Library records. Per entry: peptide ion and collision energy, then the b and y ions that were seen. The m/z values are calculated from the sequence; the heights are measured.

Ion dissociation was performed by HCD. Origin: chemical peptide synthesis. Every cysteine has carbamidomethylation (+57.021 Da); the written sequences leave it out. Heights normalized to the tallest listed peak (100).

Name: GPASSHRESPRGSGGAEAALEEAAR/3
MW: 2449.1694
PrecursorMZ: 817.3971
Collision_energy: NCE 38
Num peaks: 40
155.081 50 b2
175.119 100 y1
226.119 23 b3
246.156 8 y2
269.124 4 b6++
313.151 9 b4
317.193 54 y3
400.183 4 b5
446.236 38 y4
455.212 5 b9++
537.242 7 b6
575.278 22 y5
581.789 15 b11++
610.300 4 b12++
682.327 2 b14++
688.362 20 y6
693.343 10 b7
746.356 8 b16++
759.400 25 y7
771.387 17 y16++
810.877 35 b17++
814.903 39 y17++
822.385 15 b8
830.437 34 y8
846.396 21 b18++
879.424 22 y18++
881.914 39 b19++
909.417 13 b9
938.456 16 b20++
959.479 13 y9
1002.978 25 b21++
1030.516 9 y10
1067.499 20 b22++
1087.538 7 y11
1103.018 6 b23++
1138.536 5 b24++
1144.559 12 y12
1148.555 6 y23++
1231.591 6 y13
1288.613 18 y14

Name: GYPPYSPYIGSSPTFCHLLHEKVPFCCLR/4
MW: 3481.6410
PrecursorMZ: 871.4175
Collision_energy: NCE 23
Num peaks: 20
175.119 14 y1
221.092 29 b2
318.145 33 b3
426.696 44 y6++
476.231 13 y7++
578.261 8 b5
604.799 10 y9++
665.293 25 b6
673.329 18 y10++
729.871 10 y11++
738.697 41 y17+++
796.719 15 y19+++
852.385 100 y6
854.942 16 y13++
940.126 27 y23+++
951.454 24 y7
969.136 23 y24+++
1088.193 38 y27+++
1107.542 43 y17++
1223.085 14 y20++

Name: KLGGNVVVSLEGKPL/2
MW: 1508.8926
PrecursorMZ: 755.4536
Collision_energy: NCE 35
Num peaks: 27
132.102 1 y1
229.155 100 y2
242.186 3 b2
299.208 1 b3
334.708 2 b7++
356.229 1 b4
357.250 3 y3
384.242 1 b8++
414.271 3 y4
427.758 1 b9++
470.272 2 b5
543.314 1 y5
569.341 13 b6
606.353 1 y12++
668.409 16 b7
689.906 3 b14++
743.430 2 y7
767.477 14 b8
842.498 1 y8
854.509 7 b9
941.567 1 y9
967.594 7 b10
1096.636 9 b11
1153.658 5 b12
1154.678 2 y11
1268.721 1 y13
1281.753 6 b13

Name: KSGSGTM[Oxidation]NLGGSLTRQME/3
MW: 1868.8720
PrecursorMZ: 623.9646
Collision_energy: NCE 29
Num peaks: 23
148.060 95 y1
279.101 9 y2
333.150 10 b7++
360.188 6 b4
389.200 5 y6++
390.171 31 b8++
432.716 14 y7++
446.713 15 b9++
518.257 13 b6
563.261 13 y4
603.301 5 y11++
664.308 52 y5
665.292 29 b7
732.367 13 b15++
777.392 27 y6
779.335 67 b8
796.396 21 b16++
864.424 15 y7
892.419 9 b9
921.446 28 y8
949.441 8 b10
978.467 100 y9
1006.462 7 b11

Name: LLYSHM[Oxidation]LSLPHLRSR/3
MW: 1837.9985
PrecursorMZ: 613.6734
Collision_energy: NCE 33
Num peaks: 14
175.119 22 y1
227.175 29 b2
383.228 8 y6++
439.770 3 y7++
483.286 14 y8++
539.828 16 y9++
613.345 100 y10++
614.330 51 b5
681.875 16 y11++
711.384 10 b12++
725.391 34 y12++
765.448 5 y6
806.922 56 y13++
863.464 12 y14++

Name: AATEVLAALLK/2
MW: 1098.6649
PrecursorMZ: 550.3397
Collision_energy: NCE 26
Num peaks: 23
143.081 32 b2
147.113 13 y1
244.129 24 b3
260.197 13 y2
314.723 1 y6++
364.257 3 y7++
373.172 17 b4
373.281 10 y3
428.779 2 y8++
444.318 20 y4
472.240 14 b5
479.303 54 y9++
514.821 3 y10++
515.355 48 y5
585.324 7 b6
628.439 97 y6
656.361 3 b7
727.508 100 y7
840.483 3 b9
856.550 43 y8
953.567 1 b10
957.598 39 y9
1028.635 3 y10

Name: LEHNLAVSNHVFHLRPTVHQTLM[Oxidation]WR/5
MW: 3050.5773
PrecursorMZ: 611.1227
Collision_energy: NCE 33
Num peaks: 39
175.119 37 y1
243.134 42 b2
311.163 8 y4++
339.682 6 b6++
361.198 39 y2
380.193 59 b3
494.236 55 b4
494.245 55 y7++
508.234 43 y3
543.779 16 y8++
558.283 32 b10++
564.303 18 y13+++
594.303 19 y9++
607.320 49 b5
613.326 56 y14+++
621.318 62 y4
622.336 38 b16+++
642.830 8 y10++
646.349 52 y15+++
656.018 10 b17+++
678.357 77 b6
689.041 15 b18+++
692.035 33 y16+++
722.365 100 y5
730.050 13 y17+++
734.727 26 b19+++
759.060 34 y18+++
777.414 50 b20+++
777.422 50 y12++
777.425 50 b7
792.083 30 y19+++
815.762 31 y20+++
845.952 24 y13++
850.424 42 y6
853.457 17 y21+++
864.457 12 b8
919.486 56 y14++
969.020 20 y15++
978.500 12 b9

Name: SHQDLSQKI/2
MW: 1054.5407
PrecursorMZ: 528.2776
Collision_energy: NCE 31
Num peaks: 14
225.098 100 b2
260.197 28 y2
353.157 22 b3
462.730 5 b8++
468.184 35 b4
475.287 10 y4
484.762 18 y8++
581.268 36 b5
588.372 7 y5
668.300 24 b6
703.398 16 y6
796.358 23 b7
831.457 34 y7
924.453 3 b8

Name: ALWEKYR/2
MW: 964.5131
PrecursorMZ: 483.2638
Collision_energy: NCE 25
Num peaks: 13
175.119 4 y1
185.128 15 b2
338.182 8 y2
371.208 5 b3
391.203 100 y5++
447.745 28 y6++
466.277 19 y3
500.250 3 b4
595.320 34 y4
628.345 1 b5
781.399 60 y5
791.409 1 b6
894.483 1 y6

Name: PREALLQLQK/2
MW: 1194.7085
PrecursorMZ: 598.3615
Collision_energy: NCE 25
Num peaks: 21
147.113 65 y1
254.161 17 b2
275.171 53 y2
340.708 4 b6++
383.204 5 b3
388.255 42 y3
404.737 58 b7++
454.241 8 b4
461.279 34 b8++
516.314 25 y4
525.309 47 b9++
549.835 4 y9++
567.325 26 b5
629.398 15 y5
680.409 51 b6
742.482 4 y6
808.468 100 b7
813.519 4 y7
921.552 94 b8
942.562 13 y8
1049.610 77 b9

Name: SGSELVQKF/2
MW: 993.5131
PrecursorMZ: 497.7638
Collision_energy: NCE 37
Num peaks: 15
145.061 66 b2
166.086 27 y1
232.093 30 b3
261.158 2 y4++
294.181 100 y2
317.700 2 y5++
361.135 19 b4
422.240 28 y3
474.219 14 b5
521.308 28 y4
573.288 4 b6
634.392 27 y5
763.435 8 y6
850.467 5 y7
907.488 5 y8

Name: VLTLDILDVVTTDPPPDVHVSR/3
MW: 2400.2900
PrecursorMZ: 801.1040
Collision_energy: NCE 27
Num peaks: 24
175.119 4 y1
213.160 28 b2
262.151 2 y2
299.177 5 y5++
314.207 12 b3
405.217 4 y7++
453.743 16 y8++
498.278 4 y4
502.270 100 y9++
542.318 9 b5
655.403 6 b6
660.831 4 y12++
809.426 10 y7
817.413 4 y15++
883.513 10 b8
906.479 13 y8
930.497 7 y17++
982.582 7 b9
988.010 6 y18++
1003.532 82 y9
1044.552 5 y19++
1095.076 7 y20++
1118.559 10 y10
1219.607 6 y11